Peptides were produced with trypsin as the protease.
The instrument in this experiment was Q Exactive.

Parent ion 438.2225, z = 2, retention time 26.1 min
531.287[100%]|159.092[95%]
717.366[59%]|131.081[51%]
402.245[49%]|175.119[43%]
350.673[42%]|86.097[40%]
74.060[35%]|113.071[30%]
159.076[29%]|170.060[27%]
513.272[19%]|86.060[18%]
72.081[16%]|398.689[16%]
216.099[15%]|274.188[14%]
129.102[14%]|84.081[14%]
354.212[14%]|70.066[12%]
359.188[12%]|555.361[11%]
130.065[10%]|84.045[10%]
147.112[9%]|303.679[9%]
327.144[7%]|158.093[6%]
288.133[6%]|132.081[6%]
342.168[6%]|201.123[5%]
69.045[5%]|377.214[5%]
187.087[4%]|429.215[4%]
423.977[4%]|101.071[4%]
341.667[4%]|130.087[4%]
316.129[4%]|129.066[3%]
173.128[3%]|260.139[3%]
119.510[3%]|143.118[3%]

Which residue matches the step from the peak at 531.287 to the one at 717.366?
The two peaks differ by 186.079; this matches tryptophan (W), residue mass 186.079.

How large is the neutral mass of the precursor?
Take the m/z, subtract 1.00728, multiply what remains by 2, and you get 874.430 Da.

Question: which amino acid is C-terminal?
R, arginine.

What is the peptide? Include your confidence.
GTWEQVR (prob. 99%)

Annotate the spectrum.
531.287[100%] y4|159.092[95%] Imm-W
717.366[59%] y5|131.081[51%] a2
402.245[49%] y3|175.119[43%] y1
350.673[42%] y5-NH3^2|86.097[40%] none
74.060[35%] Imm-T|113.071[30%] none
159.076[29%] b2|170.060[27%] none
513.272[19%] y4-H2O|86.060[18%] none
72.081[16%] Imm-V|398.689[16%] none
216.099[15%] none|274.188[14%] y2
129.102[14%] none|84.081[14%] none
354.212[14%] none|70.066[12%] none
359.188[12%] y5^2|555.361[11%] none
130.065[10%] none|84.045[10%] Imm-E-H2O
147.112[9%] none|303.679[9%] none
327.144[7%] b3-H2O|158.093[6%] y1-NH3
288.133[6%] int(TW)|132.081[6%] none
342.168[6%] none|201.123[5%] none
69.045[5%] none|377.214[5%] none
187.087[4%] none|429.215[4%] parent-H2O^2
423.977[4%] none|101.071[4%] Imm-Q
341.667[4%] none|130.087[4%] none
316.129[4%] int(WE)|129.066[3%] none
173.128[3%] none|260.139[3%] int(TW-CO)
119.510[3%] none|143.118[3%] none

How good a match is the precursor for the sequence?
Compared with the calculated m/z (438.2221), the error amounts to +0.8 ppm.